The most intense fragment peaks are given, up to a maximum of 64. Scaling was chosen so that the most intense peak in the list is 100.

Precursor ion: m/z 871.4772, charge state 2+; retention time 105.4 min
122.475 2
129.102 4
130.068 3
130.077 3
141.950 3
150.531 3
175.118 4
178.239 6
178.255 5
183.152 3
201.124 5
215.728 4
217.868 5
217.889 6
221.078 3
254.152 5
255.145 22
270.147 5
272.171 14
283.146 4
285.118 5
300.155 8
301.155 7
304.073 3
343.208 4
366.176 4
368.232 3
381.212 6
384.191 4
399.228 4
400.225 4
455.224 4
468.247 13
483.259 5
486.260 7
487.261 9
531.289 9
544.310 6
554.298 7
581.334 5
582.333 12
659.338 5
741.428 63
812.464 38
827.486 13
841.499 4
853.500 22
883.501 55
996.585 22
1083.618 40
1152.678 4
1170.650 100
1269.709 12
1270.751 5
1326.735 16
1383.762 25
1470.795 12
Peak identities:
175.12 y(1)
272.17 y(2)
343.21 y(3)
531.29 y(5)
741.43 y(7)
812.46 y(8)
883.50 y(9)
996.59 y(10)
1083.62 y(11)
1170.65 y(12)
1269.71 y(13)
1326.74 y(14)
1383.76 y(15)
659.34 b(8)
1470.80 b(17)
255.15 y(2)-NH3
254.15 b(3)-H2O
455.22 b(6)-H2O
554.30 b(7)-H2O
201.12 int(SL)
270.15 int(TAP)
Interpretation: ASLSGGVSSLAAPISTAPR (near certain, 99%)
Mods: none; Monoisotopic mass: 1740.9370 Da; Mass error: +1.6 ppm; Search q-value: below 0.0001; Protein: Probable coatomer subunit delta (copd-1, Q09236); Position in protein: 255-273; Taxon: Caenorhabditis elegans; Observed mass: 1740.940 Da

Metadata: Sample species: Caenorhabditis elegans. The sample: material: whole body; genotype: wild type; treatment: Escherichia coli OP50 (control); time: 12 h post L4 (young adult); medium: peptone-free medium plates. The peptides result from digestion with trypsin. Recorded with HCD fragmentation (instrument: Orbitrap Fusion Lumos).